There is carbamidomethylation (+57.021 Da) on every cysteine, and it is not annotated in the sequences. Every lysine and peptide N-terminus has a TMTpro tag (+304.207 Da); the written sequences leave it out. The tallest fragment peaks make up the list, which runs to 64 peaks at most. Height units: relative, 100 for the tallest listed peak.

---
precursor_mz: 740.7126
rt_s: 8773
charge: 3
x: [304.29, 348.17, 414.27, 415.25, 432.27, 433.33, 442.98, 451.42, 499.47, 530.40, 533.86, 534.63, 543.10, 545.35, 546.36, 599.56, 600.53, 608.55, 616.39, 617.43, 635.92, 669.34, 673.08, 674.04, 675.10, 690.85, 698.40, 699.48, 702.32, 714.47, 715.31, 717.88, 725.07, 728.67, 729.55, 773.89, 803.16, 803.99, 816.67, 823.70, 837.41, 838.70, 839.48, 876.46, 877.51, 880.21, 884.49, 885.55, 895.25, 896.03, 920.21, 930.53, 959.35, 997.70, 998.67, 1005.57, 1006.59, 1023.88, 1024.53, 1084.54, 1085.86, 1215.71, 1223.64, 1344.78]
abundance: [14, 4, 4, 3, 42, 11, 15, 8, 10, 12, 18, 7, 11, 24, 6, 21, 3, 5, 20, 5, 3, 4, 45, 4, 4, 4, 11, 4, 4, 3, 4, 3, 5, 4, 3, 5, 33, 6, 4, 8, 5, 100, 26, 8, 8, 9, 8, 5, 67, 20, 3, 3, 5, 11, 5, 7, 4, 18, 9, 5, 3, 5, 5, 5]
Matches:
  GPAPAWLSMEMEALQER | confident, 99%
Modified residues: only the fixed ones | Mass error: +5.4 ppm | Share of listed intensity explained: 75% | Protein: FIGNL1-interacting regulator of recombination and mitosis (FIRRM, Q9NSG2) | Location: 825-841 | Species: Homo sapiens | Neutral mass: 2219.116 Da | Order not fixed by the main ion series: G1-A3, P4-A5, M11-E12
Matched peaks: 304.29 [y_2], 432.27 [y_3], 545.35 [y_4], 616.39 [y_5], 876.46 [y_7], 1005.57 [y_8], 1223.64 [y_10], 530.40 [b_3], 698.40 [b_5], 884.49 [b_6], 442.98 [b_6(2+)], 997.70 [b_7], 499.47 [b_7(2+)], 1084.54 [b_8], 543.10 [b_8(2+)], 1215.71 [b_9], 608.55 [b_9(2+)], 1344.78 [b_10], 673.08 [b_10(2+)], 803.16 [b_12(2+)], 838.70 [b_13(2+)], 895.25 [b_14(2+)], 1023.88 [b_16(2+)], 414.27 [y_3-18], 533.86 [b_8-18(2+)], 599.56 [b_9-18(2+)], 433.33 [y_3 iso1], 546.36 [y_4 iso1], 617.43 [y_5 iso1], 699.48 [b_5 iso1], 885.55 [b_6 iso1], 998.67 [b_7 iso1], 1006.59 [y_8 iso1]

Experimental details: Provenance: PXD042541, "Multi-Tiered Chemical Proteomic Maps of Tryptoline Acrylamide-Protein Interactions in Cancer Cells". In terms of species, the sample is from Homo sapiens. Experimental condition: strain: Ramos; material: cells. Protein cleavage by trypsin. MS/MS fragmentation: CID. Low-resolution MS/MS; allow 0.5 m/z on fragment masses.